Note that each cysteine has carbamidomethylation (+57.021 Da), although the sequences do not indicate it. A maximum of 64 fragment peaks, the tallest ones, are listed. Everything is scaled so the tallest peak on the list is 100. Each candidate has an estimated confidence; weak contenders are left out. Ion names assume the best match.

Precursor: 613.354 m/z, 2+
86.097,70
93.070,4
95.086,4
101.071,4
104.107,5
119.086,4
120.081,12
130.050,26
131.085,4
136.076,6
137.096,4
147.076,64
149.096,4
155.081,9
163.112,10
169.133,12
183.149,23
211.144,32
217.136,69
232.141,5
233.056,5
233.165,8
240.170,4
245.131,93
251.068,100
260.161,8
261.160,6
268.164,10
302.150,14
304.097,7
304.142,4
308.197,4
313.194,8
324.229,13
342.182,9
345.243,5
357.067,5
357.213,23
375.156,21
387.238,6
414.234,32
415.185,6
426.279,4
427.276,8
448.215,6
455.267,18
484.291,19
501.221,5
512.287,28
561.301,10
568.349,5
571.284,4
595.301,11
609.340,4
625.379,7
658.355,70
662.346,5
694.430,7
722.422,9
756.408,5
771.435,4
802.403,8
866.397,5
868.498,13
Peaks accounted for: 147.076 y1 +Q, 260.161 y2 +L, 357.213 y3 +P, 414.234 y4 +G, 561.301 y5 +F, 658.355 y6 +P, 771.435 y7 +L, 868.498 y8 +P, 245.131 b2 +IM, 455.267 b4 +IP, 568.349 b5 +L, 130.050 y1-NH3, 217.136 a2, 427.276 a4, 155.081 internal-GP, 183.149 internal-IP-CO, 211.144 internal-IP, 268.164 internal-GPL, 302.150 internal-PFG, 308.197 internal-PLP, 324.229 internal-IPL, 342.182 internal-MIP, 512.287 internal-PLPFG, 609.340 internal-PLPFGP, 86.097 imm. L/I, 101.071 imm. Q, 120.081 imm. F
Leading candidate: IMIPLPFGPLQ
Chance of being right: 0.99
Molecular formula: C60H96N12O13S | Share of listed intensity explained: 67% | Neutral mass: 1224.693 Da

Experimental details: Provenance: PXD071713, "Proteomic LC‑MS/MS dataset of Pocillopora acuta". Taxonomy: Pocillopora acuta. Sample conditions: material: whole larvae (pool of 10); time: stage 4 settler. Digestion: trypsin. Mass spectrometer: Q Exactive HF. Fragmentation method: HCD.